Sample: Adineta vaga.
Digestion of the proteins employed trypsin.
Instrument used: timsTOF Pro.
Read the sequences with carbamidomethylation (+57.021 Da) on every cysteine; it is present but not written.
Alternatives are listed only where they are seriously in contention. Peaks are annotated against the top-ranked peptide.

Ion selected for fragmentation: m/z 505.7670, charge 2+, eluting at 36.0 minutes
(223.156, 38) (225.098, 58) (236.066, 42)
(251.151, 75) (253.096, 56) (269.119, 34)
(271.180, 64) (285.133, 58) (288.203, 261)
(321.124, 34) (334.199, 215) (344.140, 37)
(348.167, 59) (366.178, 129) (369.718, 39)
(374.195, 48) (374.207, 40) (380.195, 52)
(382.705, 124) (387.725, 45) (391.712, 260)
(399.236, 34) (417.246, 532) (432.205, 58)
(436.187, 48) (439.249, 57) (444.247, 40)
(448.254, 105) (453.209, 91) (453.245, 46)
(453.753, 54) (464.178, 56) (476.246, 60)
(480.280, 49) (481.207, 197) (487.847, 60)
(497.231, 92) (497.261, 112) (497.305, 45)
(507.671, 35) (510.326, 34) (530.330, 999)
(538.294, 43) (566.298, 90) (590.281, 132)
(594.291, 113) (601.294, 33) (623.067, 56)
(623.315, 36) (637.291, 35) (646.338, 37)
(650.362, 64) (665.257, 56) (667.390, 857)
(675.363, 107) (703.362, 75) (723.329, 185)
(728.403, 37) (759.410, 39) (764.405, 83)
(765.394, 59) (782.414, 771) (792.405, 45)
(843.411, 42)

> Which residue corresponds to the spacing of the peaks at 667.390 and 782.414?
The interval measures 115.024 and matches aspartate (D), residue mass 115.027.

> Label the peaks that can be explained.
288.20 [y2] | 417.25 [y3] | 530.33 [y4] | 667.39 [y5] | 334.20 [y5²⁺] | 782.41 [y6] | 391.71 [y6²⁺] | 448.25 [y7²⁺] | 481.21 [b4] | 594.29 [b5] | 723.33 [b6] | 271.18 [y2-NH3] | 399.24 [y3-H2O] | 650.36 [y5-NH3] | 764.41 [y6-H2O] | 765.39 [y6-NH3] | 382.71 [y6-H2O²⁺] | 439.25 [y7-H2O²⁺] | 453.21 [a4] | 566.30 [a5] | 223.16 [internal-HI-CO] | 225.10 [internal-DH-CO] | 251.15 [internal-HI] | 253.10 [internal-DH] | 366.18 [internal-LDH] | 380.20 [internal-HIE]

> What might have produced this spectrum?
DLDHIELR - 99%

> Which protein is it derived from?
EF-hand domain-containing protein (EDS130_LOCUS22881, A0A813RFD2, Adineta ricciae), residues 165 to 172; it is shared, with other genes numbering 1.